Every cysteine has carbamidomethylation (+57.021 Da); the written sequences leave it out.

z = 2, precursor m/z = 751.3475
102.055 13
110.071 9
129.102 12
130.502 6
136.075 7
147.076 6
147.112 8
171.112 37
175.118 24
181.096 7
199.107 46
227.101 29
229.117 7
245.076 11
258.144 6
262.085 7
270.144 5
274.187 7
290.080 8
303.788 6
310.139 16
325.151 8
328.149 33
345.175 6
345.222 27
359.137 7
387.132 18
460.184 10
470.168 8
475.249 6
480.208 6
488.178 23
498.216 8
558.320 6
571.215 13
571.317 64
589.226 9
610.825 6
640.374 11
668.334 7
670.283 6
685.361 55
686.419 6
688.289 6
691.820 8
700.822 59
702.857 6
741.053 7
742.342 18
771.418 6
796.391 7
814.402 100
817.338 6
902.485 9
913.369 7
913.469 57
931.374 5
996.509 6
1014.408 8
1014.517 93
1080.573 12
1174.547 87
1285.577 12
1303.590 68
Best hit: TPECTVENPEAVR, probability 0.99
Molecular formula: C61H100N18O24S | Matched intensity: 84% | Cleavages seen: 11 of 12 | Protein match: Betaine--homocysteine S-methyltransferase 1-like (LOC116295943, A0A6P8HTN5) | Neutral mass: 1500.680 Da | Order not shown by the fragments: P9-E10
Labelled peaks:
175.118: y1
274.187: y2
345.222: y3
571.317: y5
685.361: y6
814.402: y7
913.469: y8
1014.517: y9
1174.547: y10
1303.590: y11
700.822: y12 2+
199.107: b2
328.149: b3
488.178: b4
589.226: b5
688.289: b6
817.338: b7
931.374: b8
668.334: y6-NH3
796.391: y7-H2O
996.509: y9-H2O
1285.577: y11-H2O
691.820: y12-H2O 2+
181.096: b2-H2O
310.139: b3-H2O
470.168: b4-H2O
571.215: b5-H2O
670.283: b6-H2O
913.369: b8-H2O
171.112: a2
460.184: a4
742.342: p-H2O 2+
227.101: int. PE
229.117: int. VE
262.085: int. CT
290.080: int. EC
387.132: int. PEC
102.055: imm. E

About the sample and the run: This sample is of Actinia fragacea origin. Protease used: trypsin. Fragmentation by HCD; spectra measured on Q Exactive HF.